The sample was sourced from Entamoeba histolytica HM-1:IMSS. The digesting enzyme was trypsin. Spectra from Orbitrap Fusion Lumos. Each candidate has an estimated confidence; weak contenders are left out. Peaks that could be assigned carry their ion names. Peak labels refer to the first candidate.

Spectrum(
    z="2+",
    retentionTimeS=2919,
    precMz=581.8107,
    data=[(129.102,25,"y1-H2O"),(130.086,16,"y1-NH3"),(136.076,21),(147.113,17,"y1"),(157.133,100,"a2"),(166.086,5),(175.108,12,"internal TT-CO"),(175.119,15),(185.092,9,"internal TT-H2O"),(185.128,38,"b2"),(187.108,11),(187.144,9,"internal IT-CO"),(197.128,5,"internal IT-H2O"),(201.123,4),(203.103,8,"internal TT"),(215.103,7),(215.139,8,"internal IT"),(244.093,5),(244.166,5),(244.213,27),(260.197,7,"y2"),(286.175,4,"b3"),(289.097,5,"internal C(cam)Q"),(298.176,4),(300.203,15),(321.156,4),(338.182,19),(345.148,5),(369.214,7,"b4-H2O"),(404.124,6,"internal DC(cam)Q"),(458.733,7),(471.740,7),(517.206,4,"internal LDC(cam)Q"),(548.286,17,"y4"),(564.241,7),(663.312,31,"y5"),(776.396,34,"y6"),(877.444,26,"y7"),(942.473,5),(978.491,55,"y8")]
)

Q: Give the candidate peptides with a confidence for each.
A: AITTLDC(cam)QLK (very strong)

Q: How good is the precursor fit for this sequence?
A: The m/z calculates to 581.8105, so the error is +0.4 ppm.

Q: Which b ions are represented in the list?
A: b2 and b3.

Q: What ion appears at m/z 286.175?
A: Ion: b3. m/z: 286.175. Corresponds to the first 3 residues (AIT), charge 1+.

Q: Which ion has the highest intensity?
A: m/z 157.133 is identified as a2, representing the first 2 residues (AI), charge 1+, minus CO.